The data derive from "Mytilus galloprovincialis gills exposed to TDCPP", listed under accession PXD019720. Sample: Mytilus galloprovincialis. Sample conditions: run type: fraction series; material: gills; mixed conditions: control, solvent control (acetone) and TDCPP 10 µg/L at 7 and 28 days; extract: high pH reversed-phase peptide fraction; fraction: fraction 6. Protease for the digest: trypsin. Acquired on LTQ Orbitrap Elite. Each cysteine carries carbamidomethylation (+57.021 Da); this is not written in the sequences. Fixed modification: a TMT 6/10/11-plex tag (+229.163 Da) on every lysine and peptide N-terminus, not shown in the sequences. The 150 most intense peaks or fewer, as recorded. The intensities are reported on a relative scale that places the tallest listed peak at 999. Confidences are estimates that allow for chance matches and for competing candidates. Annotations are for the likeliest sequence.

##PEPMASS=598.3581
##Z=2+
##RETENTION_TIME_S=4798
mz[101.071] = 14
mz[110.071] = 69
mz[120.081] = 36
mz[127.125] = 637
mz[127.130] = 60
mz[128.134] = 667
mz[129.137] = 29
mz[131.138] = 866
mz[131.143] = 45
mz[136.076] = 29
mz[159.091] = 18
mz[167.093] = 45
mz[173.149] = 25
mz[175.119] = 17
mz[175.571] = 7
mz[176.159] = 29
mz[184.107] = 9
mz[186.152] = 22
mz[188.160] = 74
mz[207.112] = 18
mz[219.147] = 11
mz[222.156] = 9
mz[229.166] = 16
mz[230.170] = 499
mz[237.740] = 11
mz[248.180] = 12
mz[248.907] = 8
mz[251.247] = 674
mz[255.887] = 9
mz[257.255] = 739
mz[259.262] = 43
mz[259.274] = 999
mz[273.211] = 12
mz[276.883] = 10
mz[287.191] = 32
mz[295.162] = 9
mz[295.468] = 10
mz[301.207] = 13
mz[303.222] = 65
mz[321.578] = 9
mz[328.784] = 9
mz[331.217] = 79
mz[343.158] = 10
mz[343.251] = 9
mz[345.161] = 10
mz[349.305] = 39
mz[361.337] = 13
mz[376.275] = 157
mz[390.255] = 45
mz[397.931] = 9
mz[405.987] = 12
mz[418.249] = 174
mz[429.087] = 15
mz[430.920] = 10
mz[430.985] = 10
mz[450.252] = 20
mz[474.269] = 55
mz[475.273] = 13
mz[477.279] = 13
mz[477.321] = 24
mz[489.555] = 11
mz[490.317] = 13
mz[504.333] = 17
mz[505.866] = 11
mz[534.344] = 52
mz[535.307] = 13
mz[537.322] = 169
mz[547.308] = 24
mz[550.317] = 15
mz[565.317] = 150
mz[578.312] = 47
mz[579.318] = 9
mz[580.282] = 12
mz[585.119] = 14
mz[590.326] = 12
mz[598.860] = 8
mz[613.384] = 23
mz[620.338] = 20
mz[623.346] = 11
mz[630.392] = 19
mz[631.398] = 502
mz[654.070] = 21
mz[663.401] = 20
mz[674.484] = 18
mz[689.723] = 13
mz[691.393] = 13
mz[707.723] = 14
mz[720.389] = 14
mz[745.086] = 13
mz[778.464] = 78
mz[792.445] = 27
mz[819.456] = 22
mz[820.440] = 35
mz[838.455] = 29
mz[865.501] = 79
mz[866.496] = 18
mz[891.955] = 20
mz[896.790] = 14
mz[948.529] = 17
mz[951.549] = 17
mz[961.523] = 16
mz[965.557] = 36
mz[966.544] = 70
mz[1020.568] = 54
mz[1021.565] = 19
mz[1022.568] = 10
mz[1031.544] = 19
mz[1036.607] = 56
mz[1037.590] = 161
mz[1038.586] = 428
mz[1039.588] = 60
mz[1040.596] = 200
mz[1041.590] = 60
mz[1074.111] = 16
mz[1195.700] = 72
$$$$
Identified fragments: {"376.275": "y1+ +K", "477.321": "y2+ +T", "534.344": "y3+ +G", "631.398": "y4+ +P", "778.464": "y5+ +F", "865.501": "y6+ +S", "331.217": "b1+ +T", "418.249": "b2+ +S", "565.317": "b3+ +F", "820.440": "b6+ +PGT", "613.384": "y4-H2O+", "547.308": "b3-H2O+", "303.222": "a1+", "390.255": "a2+", "537.322": "a3+", "792.445": "a6+", "1195.700": "parent+", "120.081": "F immonium", "230.170": "tag ion", "127.125": "reporter ion", "127.130": "reporter ion", "128.134": "reporter ion", "129.137": "reporter ion", "131.138": "reporter ion", "131.143": "reporter ion", "866.496": "y6+ isotope"}
Sequence: TSFPGTK
Confidence: almost certain, 99%
Other candidates: none close
Modified residues: only the fixed ones
Elemental formula: C49[13C]8H92N10[15N]2O15
Monoisotopic mass: 1194.7014 Da
Precursor mass error: +0.2 ppm
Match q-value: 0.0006
Protein: Elongation factor 1-beta (MGAL_10B089654, A0A8B6H785)
Location: 95-101
Protein's organism: Mytilus galloprovincialis